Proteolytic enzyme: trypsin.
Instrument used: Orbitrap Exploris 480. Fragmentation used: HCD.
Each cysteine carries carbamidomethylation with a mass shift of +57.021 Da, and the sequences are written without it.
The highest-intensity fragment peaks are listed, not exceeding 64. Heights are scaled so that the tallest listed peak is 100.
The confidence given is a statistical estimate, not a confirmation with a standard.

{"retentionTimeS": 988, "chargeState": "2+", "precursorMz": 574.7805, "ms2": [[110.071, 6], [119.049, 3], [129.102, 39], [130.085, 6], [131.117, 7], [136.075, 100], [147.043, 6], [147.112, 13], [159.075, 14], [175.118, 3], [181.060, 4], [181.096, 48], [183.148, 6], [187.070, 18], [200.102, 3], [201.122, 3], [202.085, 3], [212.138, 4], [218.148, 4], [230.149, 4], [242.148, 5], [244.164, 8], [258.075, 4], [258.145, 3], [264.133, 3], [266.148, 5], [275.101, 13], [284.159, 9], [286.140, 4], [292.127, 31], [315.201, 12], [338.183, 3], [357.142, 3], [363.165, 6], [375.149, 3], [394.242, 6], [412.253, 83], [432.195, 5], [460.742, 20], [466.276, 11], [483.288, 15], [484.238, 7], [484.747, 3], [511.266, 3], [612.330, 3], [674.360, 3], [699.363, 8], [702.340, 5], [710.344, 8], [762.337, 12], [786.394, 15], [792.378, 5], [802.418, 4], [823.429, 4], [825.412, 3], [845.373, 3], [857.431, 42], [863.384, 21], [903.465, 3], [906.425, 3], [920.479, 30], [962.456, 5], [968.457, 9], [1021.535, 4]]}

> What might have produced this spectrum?
YQASSEAPPAK
Posterior probability: 99%
Other contenders: none

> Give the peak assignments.
y1 at 147.112, y2 at 218.148, y3 at 315.201, y4 at 412.253, y5 at 483.288, y5^2 at 242.148, y6 at 612.330, y7 at 699.363, y8 at 786.394, y9 at 857.431, b2 at 292.127, b3 at 363.165, y1-H2O at 129.102, y1-NH3 at 130.085, y2-NH3 at 201.122, y4-H2O at 394.242, y10-NH3 at 968.457, y10-H2O^2 at 484.238, b2-NH3 at 275.101, a2 at 264.133, int. AS at 159.075, int. QA at 200.102, int. APP at 266.148, int. ASSE at 375.149, immonium Y at 136.075